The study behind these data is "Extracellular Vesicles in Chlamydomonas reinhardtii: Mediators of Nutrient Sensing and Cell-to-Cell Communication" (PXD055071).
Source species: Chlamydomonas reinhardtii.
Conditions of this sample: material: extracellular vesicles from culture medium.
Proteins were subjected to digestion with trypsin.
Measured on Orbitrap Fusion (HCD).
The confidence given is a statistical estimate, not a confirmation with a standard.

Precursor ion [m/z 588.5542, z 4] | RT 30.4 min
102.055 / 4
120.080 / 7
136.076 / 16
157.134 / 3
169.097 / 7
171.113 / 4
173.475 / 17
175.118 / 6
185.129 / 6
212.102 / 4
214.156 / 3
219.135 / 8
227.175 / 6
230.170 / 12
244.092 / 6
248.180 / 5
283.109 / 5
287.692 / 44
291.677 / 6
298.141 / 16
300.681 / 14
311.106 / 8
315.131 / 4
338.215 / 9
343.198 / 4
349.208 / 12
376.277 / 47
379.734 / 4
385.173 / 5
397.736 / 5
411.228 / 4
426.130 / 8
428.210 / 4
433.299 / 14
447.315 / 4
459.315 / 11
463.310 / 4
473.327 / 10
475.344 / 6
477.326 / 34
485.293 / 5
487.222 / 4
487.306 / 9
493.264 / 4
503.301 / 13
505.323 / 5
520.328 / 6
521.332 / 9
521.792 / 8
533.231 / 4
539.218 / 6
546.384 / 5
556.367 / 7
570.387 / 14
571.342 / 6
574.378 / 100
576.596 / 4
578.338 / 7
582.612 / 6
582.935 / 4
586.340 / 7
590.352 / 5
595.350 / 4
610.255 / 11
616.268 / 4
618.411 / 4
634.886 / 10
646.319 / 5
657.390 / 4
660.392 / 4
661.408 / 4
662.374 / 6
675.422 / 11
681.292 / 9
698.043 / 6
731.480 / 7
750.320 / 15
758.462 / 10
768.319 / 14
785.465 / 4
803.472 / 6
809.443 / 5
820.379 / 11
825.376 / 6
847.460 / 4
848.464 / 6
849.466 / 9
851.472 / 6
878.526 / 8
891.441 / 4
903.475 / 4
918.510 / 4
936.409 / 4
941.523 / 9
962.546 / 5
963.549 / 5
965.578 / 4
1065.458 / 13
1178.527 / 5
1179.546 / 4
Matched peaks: 376.277 y(1) +K(+229.16); 477.326 y(2) +T; 574.378 y(3) +P; 287.692 y(3)++; 675.422 y(4) +T; 338.215 y(4)++; 803.472 y(6) +GA; 918.510 y(7) +D; 963.549 y(18)++; 311.106 b(2) +M(+15.99)Y; 426.130 b(3) +D; 539.218 b(4) +L; 610.255 b(5) +A; 681.292 b(6) +A; 768.319 b(7) +S; 936.409 b(9) +PA; 1065.458 b(10) +E; 1178.527 b(11) +I; 459.315 y(2)-H2O; 556.367 y(3)-H2O; 785.465 y(6)-H2O; 521.792 y(9)-H2O++; 578.338 y(10)-H2O++; 750.320 b(7)-H2O; 283.109 a(2); 157.134 int(LA-CO); 169.097 int(PA); 185.129 int(LA); 227.175 int(IL); 244.092 int(ADG); 298.141 int(PAE); 315.131 int(AADG); 343.198 int(LAAS); 385.173 int(SPAE); 595.350 int(PAEILA); 102.055 E immonium; 136.076 Y immonium; 230.170 intact tag
Top hit: M(+15.99)YDLAASPAEILAADGATPTK(+229.16)
ID confidence: confident
PTMs: oxidation on M1 and a TMT 6/10/11-plex tag on K21; Molecular formula: C100[13C]4H168N23[15N]O35S; Monoisotopic mass: 2350.1929 Da; Precursor mass error: -2.2 ppm; Explained intensity: 55%; Bond coverage: 15 of 20; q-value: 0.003; Measured neutral mass: 2350.188 Da; Stretches of unproven order: M1-Y2, P8-A9, L12-A14, G16-A17